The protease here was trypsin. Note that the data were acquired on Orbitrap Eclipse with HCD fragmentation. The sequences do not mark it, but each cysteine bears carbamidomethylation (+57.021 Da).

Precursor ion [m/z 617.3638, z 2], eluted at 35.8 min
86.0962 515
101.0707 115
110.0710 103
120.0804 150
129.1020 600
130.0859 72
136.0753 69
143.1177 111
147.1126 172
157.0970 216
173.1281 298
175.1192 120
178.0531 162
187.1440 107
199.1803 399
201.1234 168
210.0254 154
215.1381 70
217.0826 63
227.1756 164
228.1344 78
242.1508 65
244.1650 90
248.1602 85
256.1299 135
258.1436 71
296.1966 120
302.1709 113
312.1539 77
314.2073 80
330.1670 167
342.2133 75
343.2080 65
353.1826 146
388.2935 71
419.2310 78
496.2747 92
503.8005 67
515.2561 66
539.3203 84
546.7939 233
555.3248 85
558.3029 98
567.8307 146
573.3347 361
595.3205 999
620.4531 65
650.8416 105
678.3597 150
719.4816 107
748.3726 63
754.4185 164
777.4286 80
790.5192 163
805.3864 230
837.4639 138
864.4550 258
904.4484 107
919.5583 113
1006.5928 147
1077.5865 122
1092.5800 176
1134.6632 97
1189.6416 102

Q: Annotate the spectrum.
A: 147.1126 y1 | 388.2935 y3 | 719.4816 y6 | 790.5192 y7 | 919.5583 y8 | 1006.5928 y9 | 503.8005 y9^2 | 539.3203 y10^2 | 1134.6632 y11 | 567.8307 y11^2 | 157.0970 b2 | 228.1344 b3 | 130.0859 y1-NH3 | 129.1020 a2 | 86.0962 imm. L/I | 120.0804 imm. F

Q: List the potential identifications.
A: VGASEAALFLKK
Assignment confidence: 99%
Also possible: none

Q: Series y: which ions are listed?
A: y1, y3, y6, y7, y8, y9, y10 and y11.

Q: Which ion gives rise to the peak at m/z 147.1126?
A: Peak at m/z 147.1126, assigned y1: the last residue (K), charge 1+.

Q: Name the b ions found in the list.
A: b2 and b3.

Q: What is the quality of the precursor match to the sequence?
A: +0.1 ppm, based on a calculated m/z of 617.3637.